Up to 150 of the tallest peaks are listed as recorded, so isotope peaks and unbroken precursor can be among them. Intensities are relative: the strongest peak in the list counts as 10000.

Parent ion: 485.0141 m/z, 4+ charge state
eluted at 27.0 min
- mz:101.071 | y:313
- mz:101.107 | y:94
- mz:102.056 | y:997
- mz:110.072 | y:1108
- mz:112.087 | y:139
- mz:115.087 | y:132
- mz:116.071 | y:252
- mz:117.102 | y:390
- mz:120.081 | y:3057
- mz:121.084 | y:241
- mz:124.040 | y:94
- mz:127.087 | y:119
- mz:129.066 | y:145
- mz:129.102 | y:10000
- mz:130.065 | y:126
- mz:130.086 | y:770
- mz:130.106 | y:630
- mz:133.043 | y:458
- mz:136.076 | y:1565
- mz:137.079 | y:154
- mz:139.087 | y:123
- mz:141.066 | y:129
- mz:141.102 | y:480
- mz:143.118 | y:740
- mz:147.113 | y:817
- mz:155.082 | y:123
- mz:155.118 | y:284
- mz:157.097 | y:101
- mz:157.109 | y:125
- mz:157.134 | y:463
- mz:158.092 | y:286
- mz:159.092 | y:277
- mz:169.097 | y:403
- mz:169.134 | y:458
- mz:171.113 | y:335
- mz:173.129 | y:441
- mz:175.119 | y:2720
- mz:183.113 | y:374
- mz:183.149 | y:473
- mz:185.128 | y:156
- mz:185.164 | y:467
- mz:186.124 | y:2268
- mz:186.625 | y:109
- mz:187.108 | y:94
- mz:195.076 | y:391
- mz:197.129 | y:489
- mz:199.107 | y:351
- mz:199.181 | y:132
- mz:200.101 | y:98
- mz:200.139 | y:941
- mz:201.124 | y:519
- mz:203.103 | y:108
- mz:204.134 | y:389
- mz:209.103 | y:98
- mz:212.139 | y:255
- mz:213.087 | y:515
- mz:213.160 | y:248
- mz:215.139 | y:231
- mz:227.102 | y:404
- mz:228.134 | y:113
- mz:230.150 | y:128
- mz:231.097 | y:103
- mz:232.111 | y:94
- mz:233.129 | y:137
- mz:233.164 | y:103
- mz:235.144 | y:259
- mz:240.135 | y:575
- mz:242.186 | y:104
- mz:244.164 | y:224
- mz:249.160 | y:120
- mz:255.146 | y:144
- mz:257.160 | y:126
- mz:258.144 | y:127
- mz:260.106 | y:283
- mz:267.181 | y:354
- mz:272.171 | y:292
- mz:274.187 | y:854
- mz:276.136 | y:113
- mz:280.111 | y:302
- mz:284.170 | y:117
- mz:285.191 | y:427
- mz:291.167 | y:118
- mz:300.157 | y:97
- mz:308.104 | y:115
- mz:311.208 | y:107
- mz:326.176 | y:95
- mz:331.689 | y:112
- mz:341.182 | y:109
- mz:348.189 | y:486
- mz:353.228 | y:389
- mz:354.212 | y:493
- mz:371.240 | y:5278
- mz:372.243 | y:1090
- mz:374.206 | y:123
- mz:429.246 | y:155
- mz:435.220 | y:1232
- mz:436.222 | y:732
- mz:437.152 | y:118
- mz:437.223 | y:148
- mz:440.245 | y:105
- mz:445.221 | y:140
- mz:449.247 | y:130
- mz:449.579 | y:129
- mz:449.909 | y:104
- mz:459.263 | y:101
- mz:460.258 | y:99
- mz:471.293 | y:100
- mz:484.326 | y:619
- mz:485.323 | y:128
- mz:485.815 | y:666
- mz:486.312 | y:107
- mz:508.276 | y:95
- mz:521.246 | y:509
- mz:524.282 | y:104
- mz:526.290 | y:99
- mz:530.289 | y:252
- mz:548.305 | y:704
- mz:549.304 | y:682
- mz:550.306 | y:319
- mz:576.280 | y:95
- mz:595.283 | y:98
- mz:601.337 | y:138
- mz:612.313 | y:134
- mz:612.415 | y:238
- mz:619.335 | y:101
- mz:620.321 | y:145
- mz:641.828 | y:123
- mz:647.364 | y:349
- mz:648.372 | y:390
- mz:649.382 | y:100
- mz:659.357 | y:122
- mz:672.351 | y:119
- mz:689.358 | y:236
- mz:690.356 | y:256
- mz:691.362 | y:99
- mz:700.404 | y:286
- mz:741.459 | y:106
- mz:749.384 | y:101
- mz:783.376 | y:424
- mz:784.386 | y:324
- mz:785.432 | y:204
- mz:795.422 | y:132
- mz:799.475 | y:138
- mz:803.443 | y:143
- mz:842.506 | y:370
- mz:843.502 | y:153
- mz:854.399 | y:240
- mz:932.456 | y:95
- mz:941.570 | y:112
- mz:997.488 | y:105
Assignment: GKVC[Carbamidomethyl]FEM[Oxidation]KVTEKIPVR
Match confidence: 99%
Close rivals: none close
Formula: C85H145N23O24S2 | Error: -0.1 ppm | Matched intensity: 33% | Backbone bonds with an ion: 11 of 15 | Protein's organism: Homo sapiens | Measured neutral mass: 1936.027 Da | Order not fixed by the main ion series: G1-K2, E6-K8, K12-I13
Fragment ions: y_1 = 175.12, y_2 = 274.19, y_3 = 371.24, y_5 = 612.42, y_6 = 741.46, y_7 = 842.51, y_8 = 941.57, y_8^2 = 471.29, y_11^3 = 449.25, b_2 = 186.12, b_3 = 285.19, b_4 = 445.22, y_1-H2O = 157.11, y_1-NH3 = 158.09, y_2-NH3 = 257.16, y_3-H2O = 353.23, y_3-NH3 = 354.21, b_2-NH3 = 169.10, b_3-H2O = 267.18, imm. K = 101.11, imm. E = 102.06, imm. R-NH3 = 112.09, imm. F = 120.08, imm. C(cam) = 133.04, imm. F iso1 = 121.08, y_3 iso1 = 372.24, y_11^3 iso1 = 449.58, y_11^3 iso2 = 449.91, y_7 iso1 = 843.50
Likely also present: AQKTPYIVLSGSGK/3 at m/z 483.61, with y_1 = 147.11, b_2 = 200.10, y_2 = 204.13, y_3 = 291.17, y_4 = 348.19, b_4 = 429.25, y_5 = 435.22, y_6 = 548.31, b_6 = 689.36

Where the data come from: The biological material was derived from Homo sapiens. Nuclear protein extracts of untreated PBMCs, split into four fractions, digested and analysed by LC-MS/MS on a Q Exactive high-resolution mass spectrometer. Sample conditions: material: peripheral blood mononuclear cells; treatment: untreated control; extract: nuclear proteins; method: Q Exactive LC-MS/MS. Enzymatic digestion was performed using trypsin. The method of fragmentation was HCD.